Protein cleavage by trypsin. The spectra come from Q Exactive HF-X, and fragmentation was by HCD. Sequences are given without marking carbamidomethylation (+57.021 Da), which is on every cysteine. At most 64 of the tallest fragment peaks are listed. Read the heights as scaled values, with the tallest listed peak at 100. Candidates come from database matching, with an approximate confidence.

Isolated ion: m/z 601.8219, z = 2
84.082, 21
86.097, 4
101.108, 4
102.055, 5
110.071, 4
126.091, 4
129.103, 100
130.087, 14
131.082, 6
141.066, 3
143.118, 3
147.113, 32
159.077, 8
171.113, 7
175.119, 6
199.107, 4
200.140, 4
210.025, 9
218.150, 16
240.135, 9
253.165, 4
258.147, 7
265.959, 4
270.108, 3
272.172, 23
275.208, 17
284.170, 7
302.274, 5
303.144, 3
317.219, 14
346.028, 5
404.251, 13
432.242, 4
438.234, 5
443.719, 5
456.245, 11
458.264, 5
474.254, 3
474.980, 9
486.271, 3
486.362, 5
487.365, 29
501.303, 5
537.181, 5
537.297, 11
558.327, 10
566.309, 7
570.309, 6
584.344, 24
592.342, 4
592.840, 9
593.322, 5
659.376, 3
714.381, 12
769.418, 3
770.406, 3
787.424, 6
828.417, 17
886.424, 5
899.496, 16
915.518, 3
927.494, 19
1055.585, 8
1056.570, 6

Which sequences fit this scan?
ASEKQNLDVAK
Estimated probability: 99%

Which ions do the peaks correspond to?
y1+ 147.113
y2+ 218.150
y3+ 317.219
y4+ 432.242
y6+ 659.376
y7+ 787.424
y8+ 915.518
y8++ 458.264
y10++ 566.309
b2+ 159.077
b8+ 886.424
b8++ 443.719
y1-H2O+ 129.103
y1-NH3+ 130.087
y2-H2O+ 200.140
y7-H2O+ 769.418
y7-NH3+ 770.406
b2-H2O+ 141.066
b3-H2O+ 270.108
a2+ 131.082
K-NH3 immonium 84.082
L/I immonium 86.097
K immonium 101.108
E immonium 102.055
Further peaks fit a co-eluting peptide: LRSEIDNVKK/2 at m/z 601.35, with y2+ 275.208, b4+ 486.271, b6+ 714.381, b7+ 828.417, b8+ 927.494, b9+ 1055.585